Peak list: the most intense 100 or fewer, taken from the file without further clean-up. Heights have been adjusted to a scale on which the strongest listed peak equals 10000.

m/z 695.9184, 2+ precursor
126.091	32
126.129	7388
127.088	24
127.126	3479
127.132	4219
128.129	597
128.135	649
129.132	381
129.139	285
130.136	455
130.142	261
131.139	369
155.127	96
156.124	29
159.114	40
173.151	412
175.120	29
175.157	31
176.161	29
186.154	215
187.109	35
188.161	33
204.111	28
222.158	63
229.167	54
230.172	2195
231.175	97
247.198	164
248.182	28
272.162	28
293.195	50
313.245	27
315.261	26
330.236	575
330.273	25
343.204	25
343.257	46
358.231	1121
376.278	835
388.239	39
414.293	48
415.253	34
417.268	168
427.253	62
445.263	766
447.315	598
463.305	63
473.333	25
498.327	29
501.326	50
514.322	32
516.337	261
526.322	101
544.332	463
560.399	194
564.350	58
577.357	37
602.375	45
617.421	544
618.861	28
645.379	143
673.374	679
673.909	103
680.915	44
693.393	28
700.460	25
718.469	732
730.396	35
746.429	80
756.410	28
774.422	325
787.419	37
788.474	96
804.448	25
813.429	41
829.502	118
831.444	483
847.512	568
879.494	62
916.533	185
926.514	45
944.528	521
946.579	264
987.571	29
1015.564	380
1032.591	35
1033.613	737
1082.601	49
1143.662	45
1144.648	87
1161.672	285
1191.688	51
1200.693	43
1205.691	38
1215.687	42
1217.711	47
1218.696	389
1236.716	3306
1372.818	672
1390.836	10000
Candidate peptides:
- [+229.1629]-QSVETGLAK[+229.1629] [99%]
PTMs: a TMT 6/10/11-plex tag on the N-terminus and a TMT 6/10/11-plex tag on K9 | Elemental formula: C55[13C]8H109N13[15N]2O19 | Bond coverage: 8 of 8 | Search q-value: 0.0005 | From protein: ATP-dependent Clp protease ATP-binding subunit (clpC2, Q0K1F3) | Species: Cupriavidus necator
Explained peaks:
126.129: reporter
127.126: reporter
127.132: reporter
128.129: reporter
128.135: reporter
129.132: reporter
129.139: reporter
130.136: reporter
130.142: reporter
131.139: reporter
230.172: whole tag
231.175: whole tag isotope
272.162: TGL internal
330.236: a1
358.231: b1
376.278: y1
415.253: y6-H2O++
417.268: a2
427.253: b2-H2O
445.263: b2
447.315: y2
516.337: a3
526.322: b3-H2O
544.332: b3
560.399: y3
617.421: y4
645.379: a4
673.374: b4
700.460: y5-H2O
718.469: y5
746.429: a5
756.410: b5-H2O
774.422: b5
813.429: b6-H2O
829.502: y6-H2O
831.444: b6
847.512: y6
916.533: a7
926.514: b7-H2O
944.528: b7
946.579: y7
987.571: a8
1015.564: b8
1033.613: y8
1390.836: p

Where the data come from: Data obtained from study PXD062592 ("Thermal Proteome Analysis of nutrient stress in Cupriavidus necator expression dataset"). The sample was obtained from Cupriavidus necator H16. Recorded for this sample: strain: H16; material: cells. Enzymatic digestion was performed using trypsin. Data acquired on Q Exactive. The peak lists were processed by MaxQuant, which moves fragments of known charge to their 1+ m/z.